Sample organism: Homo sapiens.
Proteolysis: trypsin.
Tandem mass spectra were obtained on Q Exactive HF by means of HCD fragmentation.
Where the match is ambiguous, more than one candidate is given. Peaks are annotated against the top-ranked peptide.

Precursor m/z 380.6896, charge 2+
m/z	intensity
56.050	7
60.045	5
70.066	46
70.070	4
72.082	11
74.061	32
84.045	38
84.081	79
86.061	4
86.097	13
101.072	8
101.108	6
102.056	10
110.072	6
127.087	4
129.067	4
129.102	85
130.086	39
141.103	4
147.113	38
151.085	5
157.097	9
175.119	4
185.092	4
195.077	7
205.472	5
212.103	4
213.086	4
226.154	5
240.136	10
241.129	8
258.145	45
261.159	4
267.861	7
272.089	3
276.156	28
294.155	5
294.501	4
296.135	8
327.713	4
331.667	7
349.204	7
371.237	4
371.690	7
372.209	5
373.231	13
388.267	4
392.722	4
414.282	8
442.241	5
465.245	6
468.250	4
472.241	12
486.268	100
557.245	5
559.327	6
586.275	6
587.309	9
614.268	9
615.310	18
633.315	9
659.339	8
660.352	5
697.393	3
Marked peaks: 147.113 y1 +K, 261.159 y3 +GG, 465.245 y5 +FG, 296.135 b2 +TH[+57.0215], 557.245 b5 +FGG, 614.268 b6 +G, 129.102 y1-18, 130.086 y1-17, 74.061 a1, 586.275 a6, 84.081 imm K-17, 101.108 imm K, 110.072 imm H
Putative peptide: TH[+57.0215]FGGGK [0.55]; alternatively [+57.0215]-THFGGGK [0.10]
The site of the modification is ambiguous.